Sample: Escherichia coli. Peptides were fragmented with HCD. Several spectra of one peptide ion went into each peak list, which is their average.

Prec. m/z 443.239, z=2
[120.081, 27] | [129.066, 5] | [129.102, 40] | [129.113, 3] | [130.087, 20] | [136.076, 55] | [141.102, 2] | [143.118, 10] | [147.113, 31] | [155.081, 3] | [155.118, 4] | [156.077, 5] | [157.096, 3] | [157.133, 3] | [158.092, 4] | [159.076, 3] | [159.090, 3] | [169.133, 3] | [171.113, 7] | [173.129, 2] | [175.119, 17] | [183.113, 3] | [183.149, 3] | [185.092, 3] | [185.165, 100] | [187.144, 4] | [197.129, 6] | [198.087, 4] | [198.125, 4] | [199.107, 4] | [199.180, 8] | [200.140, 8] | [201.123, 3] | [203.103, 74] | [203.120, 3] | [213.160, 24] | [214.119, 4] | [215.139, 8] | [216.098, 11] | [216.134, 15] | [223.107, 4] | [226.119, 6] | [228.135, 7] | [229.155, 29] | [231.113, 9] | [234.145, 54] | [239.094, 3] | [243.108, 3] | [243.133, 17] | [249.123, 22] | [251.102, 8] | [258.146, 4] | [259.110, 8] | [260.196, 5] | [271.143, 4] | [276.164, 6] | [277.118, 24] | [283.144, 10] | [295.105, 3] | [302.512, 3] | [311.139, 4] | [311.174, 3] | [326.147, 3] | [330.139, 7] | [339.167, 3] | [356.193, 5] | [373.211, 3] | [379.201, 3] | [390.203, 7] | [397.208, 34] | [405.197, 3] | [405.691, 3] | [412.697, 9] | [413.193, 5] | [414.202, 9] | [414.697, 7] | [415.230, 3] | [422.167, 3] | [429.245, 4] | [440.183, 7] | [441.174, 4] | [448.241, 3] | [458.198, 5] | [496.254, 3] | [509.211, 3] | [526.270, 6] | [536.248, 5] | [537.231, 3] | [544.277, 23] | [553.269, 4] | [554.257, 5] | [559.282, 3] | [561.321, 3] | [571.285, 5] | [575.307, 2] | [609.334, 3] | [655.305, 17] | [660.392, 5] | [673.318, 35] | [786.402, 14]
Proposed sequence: VIEFYSK (confidence 99%)
PTMs: none
Backbone bonds with an ion: 6 of 6
From protein: Trigger factor (tig, P0A850)
Residues: 384-390
Order taken from the database: none
Labelled peaks:
120.081,imm(F)
129.102,y(1)-H2O
130.087,y(1)-NH3
136.076,imm(Y)
147.113,y(1)
185.165,a(2)
213.160,b(2)
215.139,int IE-CO
216.134,y(2)-H2O
223.107,int YS-CO
234.145,y(2)
243.133,int IE
249.123,int EF-CO
251.102,int YS
259.110,int EF-H2O
277.118,int EF
283.144,int FY-CO
311.139,int FY
379.201,y(3)-H2O
390.203,int IEF
397.208,y(3)
422.167,int EFY-H2O
440.183,int EFY
526.270,y(4)-H2O
544.277,y(4)
553.269,int IEFY
655.305,y(5)-H2O
673.318,y(5)
786.402,y(6)